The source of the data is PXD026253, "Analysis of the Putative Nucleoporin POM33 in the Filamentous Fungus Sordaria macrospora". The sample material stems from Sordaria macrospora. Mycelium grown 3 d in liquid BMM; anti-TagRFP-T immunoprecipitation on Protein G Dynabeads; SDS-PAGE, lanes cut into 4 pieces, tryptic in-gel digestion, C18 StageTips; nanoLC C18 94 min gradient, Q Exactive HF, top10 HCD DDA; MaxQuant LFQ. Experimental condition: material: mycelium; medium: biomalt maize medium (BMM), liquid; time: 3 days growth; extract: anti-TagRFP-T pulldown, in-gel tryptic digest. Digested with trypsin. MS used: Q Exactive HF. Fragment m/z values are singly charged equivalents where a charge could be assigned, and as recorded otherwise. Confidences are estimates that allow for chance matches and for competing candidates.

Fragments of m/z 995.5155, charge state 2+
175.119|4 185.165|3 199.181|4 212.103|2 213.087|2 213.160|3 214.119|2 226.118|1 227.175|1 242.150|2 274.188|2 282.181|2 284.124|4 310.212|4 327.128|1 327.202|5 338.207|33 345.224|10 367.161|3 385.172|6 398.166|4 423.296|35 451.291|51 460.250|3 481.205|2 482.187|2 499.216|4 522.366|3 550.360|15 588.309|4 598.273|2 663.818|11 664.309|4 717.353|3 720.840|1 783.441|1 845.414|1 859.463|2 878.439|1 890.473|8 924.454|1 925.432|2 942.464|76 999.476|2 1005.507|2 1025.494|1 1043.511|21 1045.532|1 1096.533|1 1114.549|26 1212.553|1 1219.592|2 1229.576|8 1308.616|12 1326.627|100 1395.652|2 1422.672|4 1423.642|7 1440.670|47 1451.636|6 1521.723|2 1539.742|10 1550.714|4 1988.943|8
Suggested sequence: (pyro)-QLLIVNPDATPQEQDAVR, probability 99%
Modifications: cyclisation to pyroglutamate on the N-terminus | Chemical formula: C86H140N24O30 | Calculated monoisotopic mass: 1989.0167 Da | Precursor error: -0.1 ppm | Backbone bonds with an ion: 15 of 17 | Source protein: t-SNARE coiled-coil homology domain-containing protein (SMACR_07823, A0A8S8ZLB6) | Residues: 190-207 | Organism: Sordaria macrospora | Neutral mass: 1989.016 Da | Order not fixed by the main ion series: Q1-L3
Peak labels: y1 175.119, internal IV-CO 185.165, internal LL-CO 199.181, internal NP 212.103, internal PD 213.087, internal IV 213.160, internal VN 214.119, internal PQ 226.118, internal LL 227.175, y2 274.188, internal PDA 284.124, a3 310.212, internal NPD 327.128, internal IVN 327.202, b3 338.207, y3 345.224, internal PDAT 385.172, internal NPDA 398.166, a4 423.296, b4 451.291, y4 460.250, a5 522.366, b5 550.360, y5 588.309, y12^2 663.818, y6 717.353, y13^2 720.840, y7 845.414, b8-NH3 859.463, y8-H2O 924.454, y8-NH3 925.432, y8 942.464, y9-H2O 1025.494, y9 1043.511, y10-H2O 1096.533, y10 1114.549, y11-NH3 1212.553, y11 1229.576, y12-H2O 1308.616, y12 1326.627, y13-H2O 1422.672, y13-NH3 1423.642, y13 1440.670, y14-H2O 1521.723, y14 1539.742